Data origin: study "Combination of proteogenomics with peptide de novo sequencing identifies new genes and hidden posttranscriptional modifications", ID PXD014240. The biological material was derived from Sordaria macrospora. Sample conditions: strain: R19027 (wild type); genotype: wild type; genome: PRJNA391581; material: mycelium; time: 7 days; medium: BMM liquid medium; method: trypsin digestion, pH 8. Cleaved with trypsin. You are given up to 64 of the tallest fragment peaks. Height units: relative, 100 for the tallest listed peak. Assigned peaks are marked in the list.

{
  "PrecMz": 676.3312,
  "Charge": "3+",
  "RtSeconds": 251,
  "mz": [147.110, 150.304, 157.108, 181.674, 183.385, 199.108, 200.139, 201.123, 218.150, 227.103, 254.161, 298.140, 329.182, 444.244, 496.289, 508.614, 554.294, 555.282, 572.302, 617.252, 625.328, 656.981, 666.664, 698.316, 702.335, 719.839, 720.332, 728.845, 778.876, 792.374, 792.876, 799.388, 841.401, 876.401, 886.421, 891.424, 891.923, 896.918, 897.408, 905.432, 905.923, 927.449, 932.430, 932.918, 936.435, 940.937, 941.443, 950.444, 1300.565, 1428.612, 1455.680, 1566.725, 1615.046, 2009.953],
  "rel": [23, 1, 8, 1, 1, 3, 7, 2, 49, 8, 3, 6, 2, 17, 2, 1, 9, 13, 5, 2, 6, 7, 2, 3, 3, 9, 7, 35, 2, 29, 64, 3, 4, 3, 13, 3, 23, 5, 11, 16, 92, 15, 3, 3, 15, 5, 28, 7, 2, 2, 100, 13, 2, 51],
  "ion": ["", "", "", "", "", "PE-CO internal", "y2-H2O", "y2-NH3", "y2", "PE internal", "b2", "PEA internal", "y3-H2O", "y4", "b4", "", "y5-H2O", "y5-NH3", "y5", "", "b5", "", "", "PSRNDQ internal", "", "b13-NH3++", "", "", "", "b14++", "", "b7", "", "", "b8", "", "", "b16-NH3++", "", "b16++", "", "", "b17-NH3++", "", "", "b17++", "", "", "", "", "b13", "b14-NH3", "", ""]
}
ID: RPLEESSSPSRNDQPEAK (99%)
Calculated monoisotopic mass: 2025.9716 Da
Intensity explained: 44%
Source protein: K Homology domain-containing protein (SMACR_04885, A0A8S8ZYY1)
Organism: Sordaria macrospora
Order not fixed by the main ion series: R1-P2, L3-E4, P9-D13, P15-E16